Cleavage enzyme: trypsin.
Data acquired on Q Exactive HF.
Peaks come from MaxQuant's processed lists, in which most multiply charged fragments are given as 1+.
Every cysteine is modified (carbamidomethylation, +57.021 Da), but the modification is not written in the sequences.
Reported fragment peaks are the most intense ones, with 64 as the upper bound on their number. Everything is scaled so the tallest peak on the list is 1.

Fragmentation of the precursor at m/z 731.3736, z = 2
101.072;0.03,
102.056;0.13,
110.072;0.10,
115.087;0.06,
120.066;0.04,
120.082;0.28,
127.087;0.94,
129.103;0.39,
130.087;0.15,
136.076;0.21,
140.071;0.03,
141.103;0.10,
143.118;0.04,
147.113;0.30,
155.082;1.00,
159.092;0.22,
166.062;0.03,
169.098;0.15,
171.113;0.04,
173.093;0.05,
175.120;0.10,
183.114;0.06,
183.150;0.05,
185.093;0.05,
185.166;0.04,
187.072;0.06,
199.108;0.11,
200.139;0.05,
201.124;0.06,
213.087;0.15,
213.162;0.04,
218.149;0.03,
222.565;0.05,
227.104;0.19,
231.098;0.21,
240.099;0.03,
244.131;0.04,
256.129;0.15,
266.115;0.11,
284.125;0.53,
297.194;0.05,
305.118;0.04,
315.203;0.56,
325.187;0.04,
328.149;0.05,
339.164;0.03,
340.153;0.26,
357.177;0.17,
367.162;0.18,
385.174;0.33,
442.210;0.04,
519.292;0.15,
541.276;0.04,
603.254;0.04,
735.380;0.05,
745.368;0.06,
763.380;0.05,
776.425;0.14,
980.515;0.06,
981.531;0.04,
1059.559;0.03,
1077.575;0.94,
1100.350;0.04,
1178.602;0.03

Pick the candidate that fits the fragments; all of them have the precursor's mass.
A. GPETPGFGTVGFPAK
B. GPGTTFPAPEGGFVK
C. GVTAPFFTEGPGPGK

GPETPGFGTVGFPAK, option A. How many b and y ions match? 11 for A, 2 for B and 1 for C.

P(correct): 0.99
Fragment annotation: imm(E) at 102.06; imm(F) at 120.08; a2 at 127.09; y1-H2O at 129.10; y1-NH3 at 130.09; int PA-CO at 141.10; y1 at 147.11; b2 at 155.08; int PA at 169.10; int TP-CO at 171.11; int TP at 199.11; y2-H2O at 200.14; y2-NH3 at 201.12; int ET-H2O at 213.09; y2 at 218.15; int PE at 227.10; int ET at 231.10; a3 at 256.13; b3-H2O at 266.12; b3 at 284.13; y3-H2O at 297.19; y3 at 315.20; int PET at 328.15; a4 at 357.18; b4-H2O at 367.16; b4 at 385.17; y5 at 519.29; y8 at 776.43; y10 at 980.52; y11-H2O at 1059.56; y11 at 1077.58; y12 at 1178.60